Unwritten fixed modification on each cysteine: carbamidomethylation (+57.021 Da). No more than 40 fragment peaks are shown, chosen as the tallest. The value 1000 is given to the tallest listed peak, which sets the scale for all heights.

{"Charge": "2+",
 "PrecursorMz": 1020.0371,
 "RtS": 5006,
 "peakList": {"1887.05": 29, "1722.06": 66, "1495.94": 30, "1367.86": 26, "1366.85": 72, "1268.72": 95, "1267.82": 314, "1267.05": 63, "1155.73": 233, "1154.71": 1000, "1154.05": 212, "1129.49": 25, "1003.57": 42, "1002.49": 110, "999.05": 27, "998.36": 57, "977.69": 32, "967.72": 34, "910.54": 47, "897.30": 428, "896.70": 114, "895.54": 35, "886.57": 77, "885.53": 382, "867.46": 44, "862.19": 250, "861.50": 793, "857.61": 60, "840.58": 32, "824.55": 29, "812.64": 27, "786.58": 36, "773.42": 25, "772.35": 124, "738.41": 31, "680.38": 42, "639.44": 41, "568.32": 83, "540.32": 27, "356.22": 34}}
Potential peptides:
- FVAPEEVLPFTEGDILEK(+6) (0.99)
Mods: a heavy SILAC label on K18
Chemical formula: C89[13C]6H145N19O30
Precursor error: -0.5 ppm
Matched intensity: 75%
Bonds covered: 9 of 17
Species: Mus musculus
Residues the ladder does not order: F1-V2, P4-E5, P9-F10, T11-E12, G13-E17
Matched peaks: 1154.71 = y10 | 861.50 = y15++ | 897.30 = y16++ | 885.53 = b8 | 1267.82 = y11 | 1155.73 = y10 iso1 | 772.35 = b7 | 1268.72 = y11 iso1 | 886.57 = b8 iso1 | 1366.85 = y12 | 1722.06 = y15 | 857.61 = a8 | 910.54 = y8 | 867.46 = b8-H2O | 680.38 = y6 | 1495.94 = y13 | 1887.05 = b17 | 1367.86 = y12 iso1 | 1129.49 = b10 | 773.42 = b7 iso1

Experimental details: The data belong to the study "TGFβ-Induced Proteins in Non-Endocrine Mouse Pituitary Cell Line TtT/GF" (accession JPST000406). The biological material was derived from Mus musculus. The sample: strain: TtT/GF; material: cultured cells; silac mix: vehicle (light) and TGFβ (heavy); fraction: fraction 2. Protease: trypsin. Instrument for these spectra: LTQ Orbitrap. Low-resolution MS/MS; allow 0.5 m/z on fragment masses.